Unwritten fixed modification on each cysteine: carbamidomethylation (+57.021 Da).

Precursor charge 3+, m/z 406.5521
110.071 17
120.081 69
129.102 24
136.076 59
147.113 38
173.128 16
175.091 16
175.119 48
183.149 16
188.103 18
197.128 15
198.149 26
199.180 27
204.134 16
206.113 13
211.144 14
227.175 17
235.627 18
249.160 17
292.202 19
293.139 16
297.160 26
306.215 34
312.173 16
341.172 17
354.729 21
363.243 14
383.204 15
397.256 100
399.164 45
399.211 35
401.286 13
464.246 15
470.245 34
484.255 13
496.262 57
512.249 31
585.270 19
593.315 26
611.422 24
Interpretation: PWDILPPSHR - 99%
Molecular formula: C57H84N16O14
Calculated mass: 1216.6353 Da
Error: -0.7 ppm
Intensity explained: 29%
Bonds covered: 7 of 9
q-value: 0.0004
Annotated peaks:
110.071 17 imm(H)
120.081 69 none
129.102 24 none
136.076 59 none
147.113 38 none
173.128 16 none
175.091 16 none
175.119 48 y1
183.149 16 none
188.103 18 none
197.128 15 none
198.149 26 none
199.180 27 none
204.134 16 none
206.113 13 none
211.144 14 none
227.175 17 none
235.627 18 none
249.160 17 none
292.202 19 none
293.139 16 none
297.160 26 y5^2+
306.215 34 none
312.173 16 y2
341.172 17 none
354.729 21 none
363.243 14 none
383.204 15 none
397.256 100 none
399.164 45 b3
399.211 35 y3
401.286 13 none
464.246 15 none
470.245 34 none
484.255 13 a4
496.262 57 y4
512.249 31 b4
585.270 19 none
593.315 26 y5
611.422 24 none

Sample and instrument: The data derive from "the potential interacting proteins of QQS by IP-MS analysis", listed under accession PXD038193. Sample origin: Arabidopsis thaliana. Sample details: material: anthers; time: flower stage 12-15; genotype: QQS overexpression (35S:QQS-GFP); extract: anti-GFP immunoprecipitation. Digestion of the proteins employed trypsin. Peptides were fragmented with HCD and the spectra were recorded on LTQ.